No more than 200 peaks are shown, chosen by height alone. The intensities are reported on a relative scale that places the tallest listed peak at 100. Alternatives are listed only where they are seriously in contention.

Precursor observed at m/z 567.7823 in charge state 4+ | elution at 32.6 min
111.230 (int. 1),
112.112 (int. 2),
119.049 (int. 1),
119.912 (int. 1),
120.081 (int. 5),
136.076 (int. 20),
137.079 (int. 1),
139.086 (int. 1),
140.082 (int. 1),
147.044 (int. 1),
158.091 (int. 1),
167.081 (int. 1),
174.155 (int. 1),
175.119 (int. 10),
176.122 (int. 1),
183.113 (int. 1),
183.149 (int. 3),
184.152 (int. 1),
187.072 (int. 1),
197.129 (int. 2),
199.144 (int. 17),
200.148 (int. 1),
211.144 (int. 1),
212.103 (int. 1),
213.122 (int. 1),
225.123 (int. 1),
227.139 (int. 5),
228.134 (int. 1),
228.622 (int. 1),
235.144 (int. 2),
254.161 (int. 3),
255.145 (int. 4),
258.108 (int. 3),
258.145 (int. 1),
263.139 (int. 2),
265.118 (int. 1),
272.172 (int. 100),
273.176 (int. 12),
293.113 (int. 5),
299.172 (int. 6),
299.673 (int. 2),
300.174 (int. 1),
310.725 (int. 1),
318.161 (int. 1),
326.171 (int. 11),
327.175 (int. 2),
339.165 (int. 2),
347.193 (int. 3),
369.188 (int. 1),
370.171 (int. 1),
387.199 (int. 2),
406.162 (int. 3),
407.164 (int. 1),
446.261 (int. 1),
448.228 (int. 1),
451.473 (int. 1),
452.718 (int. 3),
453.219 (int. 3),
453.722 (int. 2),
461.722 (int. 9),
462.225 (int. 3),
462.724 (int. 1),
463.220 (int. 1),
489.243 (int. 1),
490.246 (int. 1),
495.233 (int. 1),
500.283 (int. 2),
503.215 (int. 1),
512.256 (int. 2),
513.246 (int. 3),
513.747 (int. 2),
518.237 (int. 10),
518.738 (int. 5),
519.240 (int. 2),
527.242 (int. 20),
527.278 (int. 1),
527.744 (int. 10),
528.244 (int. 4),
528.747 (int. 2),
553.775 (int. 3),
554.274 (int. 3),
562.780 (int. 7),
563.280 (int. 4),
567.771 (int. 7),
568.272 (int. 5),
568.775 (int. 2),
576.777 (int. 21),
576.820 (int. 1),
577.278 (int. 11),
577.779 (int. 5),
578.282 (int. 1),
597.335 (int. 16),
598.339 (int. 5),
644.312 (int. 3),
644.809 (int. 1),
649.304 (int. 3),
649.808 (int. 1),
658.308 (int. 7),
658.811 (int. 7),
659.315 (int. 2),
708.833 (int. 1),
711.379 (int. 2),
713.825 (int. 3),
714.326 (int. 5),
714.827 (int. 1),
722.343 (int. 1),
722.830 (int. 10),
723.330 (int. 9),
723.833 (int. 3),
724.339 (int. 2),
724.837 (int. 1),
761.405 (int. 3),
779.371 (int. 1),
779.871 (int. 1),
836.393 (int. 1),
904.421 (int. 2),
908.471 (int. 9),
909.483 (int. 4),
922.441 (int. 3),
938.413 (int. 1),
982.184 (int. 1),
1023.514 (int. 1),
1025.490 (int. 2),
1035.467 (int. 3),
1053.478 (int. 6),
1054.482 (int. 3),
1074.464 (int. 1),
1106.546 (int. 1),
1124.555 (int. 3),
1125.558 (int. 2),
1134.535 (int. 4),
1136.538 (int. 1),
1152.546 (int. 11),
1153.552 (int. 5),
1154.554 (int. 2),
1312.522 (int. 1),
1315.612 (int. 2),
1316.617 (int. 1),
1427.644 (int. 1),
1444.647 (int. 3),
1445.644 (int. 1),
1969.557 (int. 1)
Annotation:
175.119 → y1
272.172 → y2
387.199 → y3
500.283 → y4
597.335 → y5
299.172 → y5^2+
711.379 → y6
187.072 → b2
258.108 → b3
922.441 → b8
461.722 → b8^2+
1053.478 → b9
527.242 → b9^2+
1152.546 → b10
576.777 → b10^2+
1315.612 → b11
658.308 → b11^2+
1444.647 → b12
722.830 → b12^2+
779.371 → b13^2+
836.393 → b14^2+
158.091 → y1-17
254.161 → y2-18
255.145 → y2-17
369.188 → y3-18
370.171 → y3-17
904.421 → b8-18
452.718 → b8-18^2+
1035.467 → b9-18
518.237 → b9-18^2+
1134.535 → b10-18
649.304 → b11-18^2+
713.825 → b12-18^2+
1025.490 → a9
1124.555 → a10
183.149 → internal PL-28
211.144 → internal PL
212.103 → internal NP
228.134 → internal LN
235.144 → internal VY-28
263.139 → internal VY
265.118 → internal YE-28
293.113 → internal YE
326.171 → internal PLD
136.076 → imm. Y
137.079 → imm. Y M+1
176.122 → y1 M+1
184.152 → internal PL-28 M+1
273.176 → y2 M+1
299.673 → y5^2+ M+1
300.174 → y5^2+ M+2
327.175 → internal PLD M+1
453.219 → b8-18^2+ M+1
453.722 → b8-18^2+ M+2
462.225 → b8^2+ M+1
462.724 → b8^2+ M+2
518.738 → b9-18^2+ M+1
519.240 → b9-18^2+ M+2
527.744 → b9^2+ M+1
528.244 → b9^2+ M+2
528.747 → b9^2+ M+3
577.278 → b10^2+ M+1
577.779 → b10^2+ M+2
578.282 → b10^2+ M+3
598.339 → y5 M+1
649.808 → b11-18^2+ M+1
658.811 → b11^2+ M+1
659.315 → b11^2+ M+2
714.326 → b12-18^2+ M+1
714.827 → b12-18^2+ M+2
723.330 → b12^2+ M+1
723.833 → b12^2+ M+2
724.339 → b12^2+ M+3
779.871 → b13^2+ M+1
1054.482 → b9 M+1
1125.558 → a10 M+1
1153.552 → b10 M+1
1154.554 → b10 M+2
1316.617 → b11 M+1
1445.644 → b12 M+1
Likeliest peptide: EGALHREEMVYELNPLDPR, probability 99%
Calculated mass: 2267.1005 Da | Precursor error: -0.2 ppm | Cleavages seen: 13 of 18 | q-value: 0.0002 | Stretches of unproven order: E1-G2, L4-E8

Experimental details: The proteins were cleaved with trypsin. Source instrument: Q Exactive.